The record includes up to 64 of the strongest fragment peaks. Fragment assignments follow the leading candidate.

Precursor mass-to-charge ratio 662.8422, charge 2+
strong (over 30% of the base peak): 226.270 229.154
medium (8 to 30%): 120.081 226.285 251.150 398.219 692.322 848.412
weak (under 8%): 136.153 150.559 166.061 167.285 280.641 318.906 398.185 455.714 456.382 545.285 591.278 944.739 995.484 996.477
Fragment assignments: y2 +PL at 229.154 | b2 +LH at 251.150 | b3 +F at 398.219 | b4 +F at 545.285 | b5 +M[Oxidation] at 692.322 | b7 +VG at 848.412 | b8 +F at 995.484 | imm(F) at 120.081
Possible sequences:
1. LHFFM[Oxidation]VGFTPL (prob. 99%)
Modifications: oxidation on M5 | Calculated mass: 1323.6686 Da | Precursor mass error: +1.0 ppm | Protein: Tubulin beta-1/beta-2 chain (TUBB1, P04690) | Neutral mass: 1323.670 Da | Order taken from the database: L1-H2, V6-G7, P10-L11

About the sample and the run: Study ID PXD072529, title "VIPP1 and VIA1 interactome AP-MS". The study covers Synechocystis sp. PCC 6803 and Chlamydomonas reinhardtii. Experimental condition: extract: co-immunoprecipitation eluate, in-gel trypsin digest. Digestion of the proteins employed trypsin. Fragmentation by HCD.